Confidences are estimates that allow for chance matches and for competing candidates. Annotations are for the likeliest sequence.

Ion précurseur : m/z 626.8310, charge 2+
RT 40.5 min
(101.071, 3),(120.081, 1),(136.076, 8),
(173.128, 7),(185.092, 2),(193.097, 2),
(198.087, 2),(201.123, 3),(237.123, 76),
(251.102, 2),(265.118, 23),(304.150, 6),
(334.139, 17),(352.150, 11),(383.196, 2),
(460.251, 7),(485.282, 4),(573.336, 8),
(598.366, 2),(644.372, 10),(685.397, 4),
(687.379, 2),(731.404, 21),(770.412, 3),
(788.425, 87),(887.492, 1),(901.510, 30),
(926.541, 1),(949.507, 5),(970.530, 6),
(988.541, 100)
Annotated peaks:
mz,ion
304.150,y3
460.251,y4
573.336,y5
644.372,y6
731.404,y7
788.425,y8
901.510,y9
988.541,y10
265.118,b2
352.150,b3
949.507,b9
770.412,y8-H2O
970.530,y10-H2O
334.139,b3-H2O
237.123,a2
173.128,SL-CO internal
185.092,PS internal
201.123,SL internal
251.102,YS internal
136.076,imm. Y
Best match: TYSLGSALRPST
Estimated probability: 0.99
Not ruled out: none in contention
Chemical formula: C54H89N15O19 | Error: +1.2 ppm | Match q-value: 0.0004 | Observed mass: 1251.647 Da

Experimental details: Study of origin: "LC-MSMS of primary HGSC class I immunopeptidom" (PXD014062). Sampled organism(s): Homo sapiens. Digestion enzyme: none used. Note that the instrument was Q Exactive HF.